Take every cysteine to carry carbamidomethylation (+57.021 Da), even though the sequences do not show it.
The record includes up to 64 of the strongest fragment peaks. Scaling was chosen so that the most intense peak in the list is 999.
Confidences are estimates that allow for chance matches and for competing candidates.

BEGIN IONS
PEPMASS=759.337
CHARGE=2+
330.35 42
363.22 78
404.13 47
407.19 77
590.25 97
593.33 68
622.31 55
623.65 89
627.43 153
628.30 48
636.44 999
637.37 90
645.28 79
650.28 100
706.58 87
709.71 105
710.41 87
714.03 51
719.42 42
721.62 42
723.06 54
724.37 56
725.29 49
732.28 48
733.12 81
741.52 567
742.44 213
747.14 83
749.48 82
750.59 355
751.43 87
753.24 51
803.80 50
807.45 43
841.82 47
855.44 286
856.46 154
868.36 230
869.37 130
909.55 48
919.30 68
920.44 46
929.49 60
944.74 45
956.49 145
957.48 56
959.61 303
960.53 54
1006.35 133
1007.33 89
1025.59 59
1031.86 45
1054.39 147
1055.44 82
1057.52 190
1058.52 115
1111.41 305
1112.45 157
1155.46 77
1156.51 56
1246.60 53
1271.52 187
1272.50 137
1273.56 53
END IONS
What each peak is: 363.22 y3 | 590.25 y5 | 753.24 y6 | 868.36 y7 | 1054.39 y8 | 1111.41 y9 | 1271.52 y10 | 636.44 y10²⁺ | 709.71 y11²⁺ | 407.19 b3 | 650.28 b5 | 1155.46 b9 | 627.43 y10-H2O²⁺ | 622.31 a5 | 750.59 precursor-H2O²⁺ | 869.37 y7+i | 1055.44 y8+i | 1112.45 y9+i | 1156.51 b9+i | 1272.50 y10+i
Best hit: VFCGWDYNITDK
Estimated confidence: 0.99
Modifications: only the fixed ones; Molecular formula: C69H96N16O21S; Backbone bonds with an ion: 8 of 11; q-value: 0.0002; Neutral mass: 1516.659 Da; Order not fixed by the main ion series: N8-I9, T10-K12

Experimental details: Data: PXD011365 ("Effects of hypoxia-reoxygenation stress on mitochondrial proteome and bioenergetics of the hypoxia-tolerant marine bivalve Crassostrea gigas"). Material from Magallana gigas was analysed. Experimental condition: material: gill mitochondria; extract: phosphoprotein-enriched mitochondrial proteins. The protease used was trypsin. Expect fragment mass errors of up to 0.5 m/z.